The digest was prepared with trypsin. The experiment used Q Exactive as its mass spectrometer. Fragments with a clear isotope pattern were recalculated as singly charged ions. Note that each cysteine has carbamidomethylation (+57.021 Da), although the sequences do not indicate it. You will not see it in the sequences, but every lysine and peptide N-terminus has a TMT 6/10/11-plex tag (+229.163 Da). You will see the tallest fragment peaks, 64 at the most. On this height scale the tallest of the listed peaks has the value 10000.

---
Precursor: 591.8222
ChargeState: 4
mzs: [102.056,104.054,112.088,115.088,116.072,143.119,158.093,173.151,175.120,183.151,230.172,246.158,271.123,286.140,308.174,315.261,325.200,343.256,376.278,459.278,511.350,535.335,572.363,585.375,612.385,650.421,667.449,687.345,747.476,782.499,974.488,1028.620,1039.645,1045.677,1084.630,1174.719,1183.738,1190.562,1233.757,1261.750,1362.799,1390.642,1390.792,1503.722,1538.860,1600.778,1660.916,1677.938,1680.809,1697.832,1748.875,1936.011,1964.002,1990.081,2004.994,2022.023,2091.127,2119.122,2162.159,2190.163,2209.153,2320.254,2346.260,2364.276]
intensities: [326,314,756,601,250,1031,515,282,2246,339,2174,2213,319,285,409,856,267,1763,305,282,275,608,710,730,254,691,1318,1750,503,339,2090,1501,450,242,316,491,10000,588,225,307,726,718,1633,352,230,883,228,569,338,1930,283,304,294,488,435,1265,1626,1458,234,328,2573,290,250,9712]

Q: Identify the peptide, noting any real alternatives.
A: IPARPPIAESEMRPTNEAR [99%]

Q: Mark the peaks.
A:
102.056	Imm-E
104.054	Imm-M
112.088	Imm-R-NH3
158.093	y1-NH3
175.120	y1
230.172	tag ion
246.158	y2
315.261	a1
325.200	internal PAR
343.256	b1
511.350	b3
650.421	b4-NH3
667.449	b4
687.345	y6
747.476	b5-NH3
974.488	y8
1045.677	b8
1174.719	b9
1190.562	y10
1233.757	a10
1261.750	b10
1362.799	a11
1390.642	y12
1390.792	b11
1503.722	y13
1600.778	y14
1660.916	b13-NH3
1677.938	b13
1680.809	y15-NH3
1697.832	y15
1990.081	b16
2004.994	y18-NH3
2022.023	y18
2091.127	a17
2119.122	b17
2162.159	a18
2190.163	b18
2364.276	parent

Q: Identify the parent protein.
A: Phenylalanine--tRNA ligase beta subunit (pheT, Q0KBY8), residues 483 to 501.

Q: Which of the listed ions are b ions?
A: b1, b3, b4, b8, b9, b10, b11, b13, b16, b17 and b18.

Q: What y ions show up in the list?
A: y1, y2, y6, y8, y10, y12, y13, y14, y15 and y18.